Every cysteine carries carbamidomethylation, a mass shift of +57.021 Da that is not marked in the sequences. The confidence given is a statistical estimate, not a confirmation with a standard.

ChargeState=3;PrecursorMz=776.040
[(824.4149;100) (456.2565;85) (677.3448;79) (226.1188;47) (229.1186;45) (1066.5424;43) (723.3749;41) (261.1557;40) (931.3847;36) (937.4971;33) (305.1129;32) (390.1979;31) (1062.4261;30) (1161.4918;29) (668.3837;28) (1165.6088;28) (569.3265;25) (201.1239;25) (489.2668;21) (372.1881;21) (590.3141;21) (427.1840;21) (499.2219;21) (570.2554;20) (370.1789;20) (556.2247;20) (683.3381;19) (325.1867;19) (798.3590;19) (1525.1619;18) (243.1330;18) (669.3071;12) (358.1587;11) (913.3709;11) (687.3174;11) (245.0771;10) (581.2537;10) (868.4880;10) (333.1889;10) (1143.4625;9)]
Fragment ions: y2 +NK 261.1557; y3 +E 390.1979; y4 +V 489.2668; y5 +T 590.3141; y6 +S 677.3448; y7 +F 824.4149; y8 +L 937.4971; y9 +E 1066.5424; y10 +V 1165.6088; b6 687.3174; b8 +ED 931.3847; b9 +M 1062.4261; b10 +V 1161.4918; y3-H2O 372.1881; b4-H2O 427.1840; b5-H2O 556.2247; b6-H2O 669.3071; b8-H2O 913.3709; internal SL 201.1239; internal LD 229.1186; internal EL 243.1330; internal DE 245.0771; internal LDE 358.1587
Proposed sequence: ESLDELEDMVVELFSTVENK
Chance of being right: 0.99
Modifications: none; Elemental formula: C100H160N22O39S; Calculated mass: 2325.0934 Da; Matched intensity: 62%; Backbone bonds with an ion: 12 of 19; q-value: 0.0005; Protein's organism: Psylliodes chrysocephalus; Precursor neutral mass: 2325.098 Da; Residues whose order the peaks leave open: E1-L6, E7-D8, N19-K20

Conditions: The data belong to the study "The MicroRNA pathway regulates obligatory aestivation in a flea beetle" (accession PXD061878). Origin (species): Psylliodes chrysocephalus. Sample conditions: material: whole body, adult females (pool of 4). Protease: trypsin. Acquisition details: instrument Q Exactive, fragmentation HCD.